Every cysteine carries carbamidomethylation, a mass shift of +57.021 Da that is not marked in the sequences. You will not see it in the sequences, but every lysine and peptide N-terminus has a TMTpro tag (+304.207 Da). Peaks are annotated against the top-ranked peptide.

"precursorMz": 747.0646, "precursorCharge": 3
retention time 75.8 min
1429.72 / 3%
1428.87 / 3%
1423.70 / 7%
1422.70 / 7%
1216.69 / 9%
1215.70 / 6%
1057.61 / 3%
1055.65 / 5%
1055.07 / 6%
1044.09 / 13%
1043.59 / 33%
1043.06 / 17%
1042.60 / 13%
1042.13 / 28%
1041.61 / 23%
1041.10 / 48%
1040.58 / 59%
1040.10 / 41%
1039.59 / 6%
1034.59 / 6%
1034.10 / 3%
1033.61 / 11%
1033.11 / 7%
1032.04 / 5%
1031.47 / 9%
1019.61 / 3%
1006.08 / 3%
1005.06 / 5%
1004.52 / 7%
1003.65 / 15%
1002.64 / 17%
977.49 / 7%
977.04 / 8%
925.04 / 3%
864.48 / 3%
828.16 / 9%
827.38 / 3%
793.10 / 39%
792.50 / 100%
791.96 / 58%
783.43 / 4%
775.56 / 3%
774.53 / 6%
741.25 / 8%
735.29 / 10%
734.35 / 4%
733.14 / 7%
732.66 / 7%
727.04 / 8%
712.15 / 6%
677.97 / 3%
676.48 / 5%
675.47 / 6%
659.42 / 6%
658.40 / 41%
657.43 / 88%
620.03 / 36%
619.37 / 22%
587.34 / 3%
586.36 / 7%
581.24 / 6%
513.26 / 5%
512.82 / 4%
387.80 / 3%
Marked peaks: 586.36 y5, 657.43 y6, 1057.61 y10, 1215.70 y12, 675.47 b4, 774.53 b5, 677.97 b11²⁺, 791.96 b13²⁺, 1033.11 b18²⁺, 1039.59 y10-H2O, 741.25 prec-H2O³⁺, 587.34 y5 iso1, 658.40 y6 iso1, 775.56 b5 iso1
Likeliest peptide: SSPVVIDASTAIDAPSNLR with a sodium ion in place of a proton (+21.982 Da) (unlocalised)
Probability correct: 40%

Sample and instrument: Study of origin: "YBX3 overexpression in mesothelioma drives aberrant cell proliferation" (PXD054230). The sample material stems from Homo sapiens. Sample conditions: material: cultured cells; extract: OOPS interface (RNA-bound proteins); mixed conditions: mesothelioma patient-derived cell lines 7T, 8T, 13T and healthy primary control cells. The protein sample was treated with trypsin for digestion. Measured on Orbitrap Fusion Lumos (CID). Fragment masses are of low resolution, good to about 0.5 m/z.